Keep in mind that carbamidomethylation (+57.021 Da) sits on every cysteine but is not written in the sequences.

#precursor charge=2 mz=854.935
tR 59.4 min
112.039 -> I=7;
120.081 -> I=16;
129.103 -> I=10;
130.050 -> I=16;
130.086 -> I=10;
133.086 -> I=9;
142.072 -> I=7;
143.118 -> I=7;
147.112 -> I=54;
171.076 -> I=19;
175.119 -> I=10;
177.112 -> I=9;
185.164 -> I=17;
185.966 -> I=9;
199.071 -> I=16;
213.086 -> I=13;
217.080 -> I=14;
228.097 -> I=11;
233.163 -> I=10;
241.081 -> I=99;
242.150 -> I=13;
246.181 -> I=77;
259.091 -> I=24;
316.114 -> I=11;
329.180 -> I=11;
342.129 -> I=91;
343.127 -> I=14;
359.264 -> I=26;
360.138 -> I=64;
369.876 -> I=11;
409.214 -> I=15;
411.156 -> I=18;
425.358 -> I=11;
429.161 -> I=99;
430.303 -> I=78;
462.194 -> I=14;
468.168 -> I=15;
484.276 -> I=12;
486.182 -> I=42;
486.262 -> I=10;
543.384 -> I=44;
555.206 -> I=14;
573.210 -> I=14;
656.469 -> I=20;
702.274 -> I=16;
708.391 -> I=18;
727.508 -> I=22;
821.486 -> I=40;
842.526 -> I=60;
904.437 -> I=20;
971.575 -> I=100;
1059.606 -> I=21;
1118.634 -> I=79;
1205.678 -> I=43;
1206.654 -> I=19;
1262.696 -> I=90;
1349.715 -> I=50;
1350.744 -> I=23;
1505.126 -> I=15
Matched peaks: 147.112 y1, 246.181 y2, 359.264 y3, 430.303 y4, 543.384 y5, 656.469 y6, 727.508 y7, 842.526 y8, 971.575 y9, 1118.634 y10, 1205.678 y11, 1262.696 y12, 1349.715 y13, 130.050 b1, 259.091 b2, 360.138 b3, 129.103 y1-H2O, 130.086 y1-NH3, 241.081 b2-H2O, 342.129 b3-H2O, 429.161 b4-H2O, 486.182 b5-H2O, 573.210 b6-H2O, 316.114 int. EDA, 120.081 imm F
Shortlist:
- (+42.01)-SETSGSFEDALLAIVK - 0.99
Calculated monoisotopic mass: 1707.8567 Da
Species: Homo sapiens
Order not fixed by the main ion series: none

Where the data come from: Organism: Homo sapiens. Proteolytic enzyme: trypsin. The fragmentation method was HCD.